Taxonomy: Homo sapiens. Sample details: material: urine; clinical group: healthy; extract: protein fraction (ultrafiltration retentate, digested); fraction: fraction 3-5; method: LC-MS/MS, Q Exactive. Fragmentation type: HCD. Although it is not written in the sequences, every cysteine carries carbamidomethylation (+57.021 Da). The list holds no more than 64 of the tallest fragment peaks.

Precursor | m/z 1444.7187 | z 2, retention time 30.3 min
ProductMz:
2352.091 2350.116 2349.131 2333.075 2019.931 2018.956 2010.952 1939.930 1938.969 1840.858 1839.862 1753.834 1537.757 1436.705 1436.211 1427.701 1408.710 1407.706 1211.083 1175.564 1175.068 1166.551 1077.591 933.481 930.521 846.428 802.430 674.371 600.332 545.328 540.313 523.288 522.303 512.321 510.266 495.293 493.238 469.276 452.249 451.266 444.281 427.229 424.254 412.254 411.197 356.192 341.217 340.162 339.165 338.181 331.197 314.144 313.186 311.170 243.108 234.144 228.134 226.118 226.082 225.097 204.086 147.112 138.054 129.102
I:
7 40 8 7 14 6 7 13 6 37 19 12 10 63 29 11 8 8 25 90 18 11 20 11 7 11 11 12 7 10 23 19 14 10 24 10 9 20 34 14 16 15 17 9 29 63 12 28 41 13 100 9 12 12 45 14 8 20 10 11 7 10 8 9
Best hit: QNLLAPQNAVSSEETNDFKQETLPSK
Probability: 99%
PTMs: none
Backbone bonds with an ion: 15 of 25
Protein match: Osteopontin (SPP1, P10451)
Position in protein: 52-77
What each peak is: 129.102 -> y1-H2O+, 147.112 -> y1+, 225.097 -> b2-H2O+, 226.082 -> b2-NH3+, 226.118 -> PQ internal, 228.134 -> NL internal, 234.144 -> y2+, 243.108 -> b2+, 313.186 -> y3-H2O+, 314.144 -> QNA internal, 331.197 -> y3+, 338.181 -> b3-H2O+, 339.165 -> b3-NH3+, 340.162 -> PQN internal, 341.217 -> NLL internal, 356.192 -> b3+, 411.197 -> APQN internal, 412.254 -> NLLA internal, 444.281 -> y4+, 451.266 -> b4-H2O+, 452.249 -> b4-NH3+, 469.276 -> b4+, 510.266 -> PQNAV internal, 512.321 -> a5+, 522.303 -> b5-H2O+, 523.288 -> b5-NH3+, 540.313 -> b5+, 545.328 -> y5+, 674.371 -> y6+, 802.430 -> y7+, 930.521 -> y8+, 933.481 -> b9-NH3+, 1077.591 -> y9+, 1166.551 -> y21-NH3++, 1175.068 -> y21++, 1407.706 -> y12+, 1408.710 -> y12+ M+1, 1436.211 -> precursor-NH3++, 1436.705 -> precursor-NH3++ M+1, 1839.862 -> y16+, 1840.858 -> y16+ M+1, 2349.131 -> y21+